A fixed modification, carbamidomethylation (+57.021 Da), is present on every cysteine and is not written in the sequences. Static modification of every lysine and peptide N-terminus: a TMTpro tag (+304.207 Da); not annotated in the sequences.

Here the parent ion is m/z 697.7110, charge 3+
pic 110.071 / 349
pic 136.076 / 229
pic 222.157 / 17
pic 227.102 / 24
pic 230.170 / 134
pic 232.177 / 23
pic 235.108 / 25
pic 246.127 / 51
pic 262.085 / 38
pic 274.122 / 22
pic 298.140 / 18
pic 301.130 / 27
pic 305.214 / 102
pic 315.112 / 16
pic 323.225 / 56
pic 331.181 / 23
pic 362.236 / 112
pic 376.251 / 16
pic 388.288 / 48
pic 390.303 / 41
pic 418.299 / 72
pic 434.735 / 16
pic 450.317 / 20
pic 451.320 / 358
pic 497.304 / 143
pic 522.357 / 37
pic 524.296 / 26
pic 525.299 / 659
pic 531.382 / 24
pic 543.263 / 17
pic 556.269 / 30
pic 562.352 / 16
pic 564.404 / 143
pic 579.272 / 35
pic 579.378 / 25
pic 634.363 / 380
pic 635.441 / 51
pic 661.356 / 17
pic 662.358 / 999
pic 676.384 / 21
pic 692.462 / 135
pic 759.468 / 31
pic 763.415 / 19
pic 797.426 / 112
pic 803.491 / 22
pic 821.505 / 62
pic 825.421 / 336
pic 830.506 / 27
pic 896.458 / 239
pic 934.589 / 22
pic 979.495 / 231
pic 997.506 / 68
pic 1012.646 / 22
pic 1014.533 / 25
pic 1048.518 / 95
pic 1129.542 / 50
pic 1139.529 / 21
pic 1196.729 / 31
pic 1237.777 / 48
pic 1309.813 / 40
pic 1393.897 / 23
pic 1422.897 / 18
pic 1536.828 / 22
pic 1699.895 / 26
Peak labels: b3 at 662.358 | b2 at 525.299 | a3 at 634.363 | y1 at 451.320 | imm H at 110.071 | b4 at 825.421 | b5 at 896.458 | b6-H2O at 979.495 | imm Y at 136.076 | a2 at 497.304 | y2 at 564.404 | y4 at 692.462 | a4 at 797.426 | b1 at 362.236 | whole tag at 305.214 | b6 at 997.506 | y5 at 821.505 | y3 at 635.441 | internal CL-CO at 246.127 | internal TC at 262.085 | b7^2 at 579.272 | internal YH at 301.130 | internal YA at 235.108 | y6 at 934.589 | y5-H2O at 803.491 | internal CL at 274.122 | b7-H2O at 1139.529
Best hit: GYHYATCLEGALK, 99%
PTMs: only the fixed ones | Chemical formula: C82[13C]14H149N19[15N]4O26S | Monoisotopic mass: 2090.1116 Da | Mass error: -0.2 ppm | Bonds covered: 12 of 12 | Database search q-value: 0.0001 | Taxon: Mus musculus | Observed mass: 2090.111 Da

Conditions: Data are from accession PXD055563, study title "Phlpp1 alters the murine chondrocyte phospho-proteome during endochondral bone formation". Origin (species): Mus musculus. Recorded for this sample: material: chondrocytes; extract: total protein (unenriched); fraction: 08. The sample was digested using trypsin. Run on Orbitrap Fusion Lumos.